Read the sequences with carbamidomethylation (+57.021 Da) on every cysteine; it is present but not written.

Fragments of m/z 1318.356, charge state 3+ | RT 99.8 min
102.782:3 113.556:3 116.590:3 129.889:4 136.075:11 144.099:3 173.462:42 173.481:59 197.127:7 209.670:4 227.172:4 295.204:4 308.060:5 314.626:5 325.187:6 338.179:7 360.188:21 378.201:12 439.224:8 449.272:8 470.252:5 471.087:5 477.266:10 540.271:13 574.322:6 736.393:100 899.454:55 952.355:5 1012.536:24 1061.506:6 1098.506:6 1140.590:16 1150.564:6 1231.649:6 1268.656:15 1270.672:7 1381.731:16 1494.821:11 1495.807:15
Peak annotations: 338.179 y2 | 439.224 y3 | 540.271 y4 | 736.393 y6 | 899.454 y7 | 1012.536 y8 | 1140.590 y9 | 1268.656 y10 | 1381.731 y11 | 1494.821 y12 | 378.201 b3 | 477.266 b4 | 574.322 b5 | 197.127 b2-18 | 360.188 b3-18 | 449.272 a4 | 227.172 int(LL) | 325.187 int(PVQ) | 136.075 immonium Y
Candidate: LTYVPVQGDSGLLETATDGPETTIILQQLYPVTTYR (prob. 90%)
Modifications: none; Theoretical neutral mass: 3952.0357 Da; Explained intensity: 64%; Bond coverage: 13 of 35; Measured neutral mass: 3952.046 Da; Stretches of unproven order: L1-Y3, V6-I24, P31-V32, Y35-R36

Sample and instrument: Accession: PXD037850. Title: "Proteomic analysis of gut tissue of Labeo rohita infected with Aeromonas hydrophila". Organism: Labeo rohita. Experimental condition: material: intestine tissue; treatment: vehicle (PBS injection); time: 48 hours post infection. Proteolysis was carried out with trypsin. Note that the data were acquired on Orbitrap Fusion with HCD fragmentation.